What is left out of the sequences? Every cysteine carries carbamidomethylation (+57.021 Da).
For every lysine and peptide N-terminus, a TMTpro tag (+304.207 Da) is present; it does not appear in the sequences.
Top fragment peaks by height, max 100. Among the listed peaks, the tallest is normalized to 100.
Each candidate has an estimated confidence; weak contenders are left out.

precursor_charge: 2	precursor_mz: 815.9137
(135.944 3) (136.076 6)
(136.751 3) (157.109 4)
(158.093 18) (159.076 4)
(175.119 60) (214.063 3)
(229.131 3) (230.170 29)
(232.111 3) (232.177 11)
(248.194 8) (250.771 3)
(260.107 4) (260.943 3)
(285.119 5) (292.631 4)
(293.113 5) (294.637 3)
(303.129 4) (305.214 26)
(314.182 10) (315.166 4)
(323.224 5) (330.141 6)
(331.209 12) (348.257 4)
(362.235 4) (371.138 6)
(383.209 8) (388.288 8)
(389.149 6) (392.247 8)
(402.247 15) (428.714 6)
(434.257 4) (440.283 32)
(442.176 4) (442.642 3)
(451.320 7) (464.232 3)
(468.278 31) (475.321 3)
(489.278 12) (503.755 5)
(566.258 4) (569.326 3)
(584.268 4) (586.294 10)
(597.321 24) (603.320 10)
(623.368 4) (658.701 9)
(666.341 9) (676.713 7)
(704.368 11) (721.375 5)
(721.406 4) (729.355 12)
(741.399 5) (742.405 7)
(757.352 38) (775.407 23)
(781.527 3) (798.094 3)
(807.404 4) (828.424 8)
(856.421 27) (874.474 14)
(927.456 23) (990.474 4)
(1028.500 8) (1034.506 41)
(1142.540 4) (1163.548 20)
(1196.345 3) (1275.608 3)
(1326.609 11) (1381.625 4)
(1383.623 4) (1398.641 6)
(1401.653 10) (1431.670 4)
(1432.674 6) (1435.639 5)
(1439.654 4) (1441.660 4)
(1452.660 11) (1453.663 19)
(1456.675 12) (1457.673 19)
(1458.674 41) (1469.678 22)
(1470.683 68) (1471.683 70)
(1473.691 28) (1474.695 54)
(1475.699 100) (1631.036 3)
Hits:
#1 YECVATNSAGVR (confidence 99%)
Monoisotopic mass: 1629.8105 Da
Matched intensity: 42%
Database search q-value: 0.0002
Order not shown by the fragments: G10-V11
Fragment annotation: 136.08 [imm Y] | 157.11 [y1-H2O] | 158.09 [y1-NH3] | 175.12 [y1] | 285.12 [internal TNS-H2O] | 303.13 [internal TNS] | 305.21 [intact tag] | 314.18 [y3-NH3] | 315.17 [internal SAGV] | 330.14 [internal NSAG] | 331.21 [y3] | 371.14 [internal ECV-H2O] | 389.15 [internal ECV] | 402.25 [y4] | 440.28 [a1] | 468.28 [b1] | 489.28 [y5] | 569.33 [a2] | 586.29 [y6-NH3] | 597.32 [b2] | 603.32 [y6] | 704.37 [y7] | 729.36 [a3] | 757.35 [b3] | 775.41 [y8] | 807.40 [parent-NH3 2+] | 828.42 [a4] | 856.42 [b4] | 874.47 [y9] | 927.46 [b5] | 1028.50 [b6] | 1034.51 [y10] | 1142.54 [b7] | 1163.55 [y11]

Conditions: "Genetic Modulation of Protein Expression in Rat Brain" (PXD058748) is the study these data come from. The analysed material came from Rattus norvegicus. Sample details: material: whole brain. Digestion enzyme: trypsin. Spectra were acquired by HCD fragmentation; the instrument was Orbitrap Fusion.